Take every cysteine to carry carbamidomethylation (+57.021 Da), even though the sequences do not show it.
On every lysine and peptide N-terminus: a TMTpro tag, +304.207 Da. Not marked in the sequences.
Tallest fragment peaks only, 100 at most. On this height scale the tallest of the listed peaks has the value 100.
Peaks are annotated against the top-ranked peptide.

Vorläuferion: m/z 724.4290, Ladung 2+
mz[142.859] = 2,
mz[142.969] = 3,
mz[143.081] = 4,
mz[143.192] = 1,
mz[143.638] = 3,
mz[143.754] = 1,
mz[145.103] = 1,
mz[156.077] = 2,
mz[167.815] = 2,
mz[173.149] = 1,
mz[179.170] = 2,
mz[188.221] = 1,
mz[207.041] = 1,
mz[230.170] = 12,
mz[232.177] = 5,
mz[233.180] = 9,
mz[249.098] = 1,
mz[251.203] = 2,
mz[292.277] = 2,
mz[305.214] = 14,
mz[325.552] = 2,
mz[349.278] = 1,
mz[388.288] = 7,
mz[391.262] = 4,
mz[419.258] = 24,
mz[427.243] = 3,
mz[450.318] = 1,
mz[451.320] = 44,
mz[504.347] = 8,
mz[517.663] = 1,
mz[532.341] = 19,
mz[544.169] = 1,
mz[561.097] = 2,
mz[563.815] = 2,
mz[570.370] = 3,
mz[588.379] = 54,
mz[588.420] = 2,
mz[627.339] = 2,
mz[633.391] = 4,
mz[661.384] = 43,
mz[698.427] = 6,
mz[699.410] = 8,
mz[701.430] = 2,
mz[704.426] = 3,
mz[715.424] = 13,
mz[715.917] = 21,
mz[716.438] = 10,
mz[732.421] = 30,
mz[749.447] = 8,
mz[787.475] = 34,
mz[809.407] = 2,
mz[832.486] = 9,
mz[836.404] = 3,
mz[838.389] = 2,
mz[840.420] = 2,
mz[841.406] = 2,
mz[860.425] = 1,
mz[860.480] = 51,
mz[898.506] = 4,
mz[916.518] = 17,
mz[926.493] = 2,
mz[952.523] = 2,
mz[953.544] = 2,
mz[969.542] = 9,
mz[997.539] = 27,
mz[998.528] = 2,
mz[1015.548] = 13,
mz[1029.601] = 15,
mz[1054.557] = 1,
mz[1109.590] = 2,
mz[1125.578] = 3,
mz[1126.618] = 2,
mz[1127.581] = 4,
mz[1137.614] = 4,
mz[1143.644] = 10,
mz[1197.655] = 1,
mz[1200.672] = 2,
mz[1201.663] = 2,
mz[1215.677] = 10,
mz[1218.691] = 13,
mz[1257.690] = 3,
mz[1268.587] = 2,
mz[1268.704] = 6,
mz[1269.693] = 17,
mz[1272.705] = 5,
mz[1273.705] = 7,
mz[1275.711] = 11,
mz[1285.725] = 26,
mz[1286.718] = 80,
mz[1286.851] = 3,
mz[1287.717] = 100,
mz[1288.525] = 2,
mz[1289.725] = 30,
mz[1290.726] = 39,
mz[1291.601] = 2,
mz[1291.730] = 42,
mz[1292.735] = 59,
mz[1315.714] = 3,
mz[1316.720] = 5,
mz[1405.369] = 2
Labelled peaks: 588.379 = y2; 860.480 = b5; 451.320 = y1; 661.384 = b3; 787.475 = y4; 732.421 = b4; 997.539 = b6; 419.258 = b1; 715.917 = precursor-NH3(2+); 532.341 = b2; 916.518 = y5; 1029.601 = y6; 305.214 = cleaved tag; 715.424 = precursor-H2O(2+); 716.438 = y3; 969.542 = a6; 832.486 = a5; 699.410 = y3-NH3; 504.347 = a2; 698.427 = y3-H2O; 898.506 = y5-H2O; 633.391 = a3; 391.262 = a1; 570.370 = y2-H2O; 704.426 = a4
Call: NLEAQHK
Match confidence: 0.99
Modified residues: only the fixed ones | Molecular formula: C51[13C]14H108N14[15N]4O18 | Calculated monoisotopic mass: 1446.8440 Da | Intensity explained: 43% | Protein: Septin-7 (Septin7, O55131) | Residues: 388-394 | Species: Mus musculus | Neutral mass: 1446.843 Da | Order not shown by the fragments: none

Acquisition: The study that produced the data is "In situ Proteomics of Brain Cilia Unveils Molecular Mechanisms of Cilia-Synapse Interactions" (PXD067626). Taxon: Mus musculus. Sample details: extract: streptavidin-enriched biotinylated proteins; fraction: fraction 5. The digest was prepared with trypsin. Ions fragmented via HCD.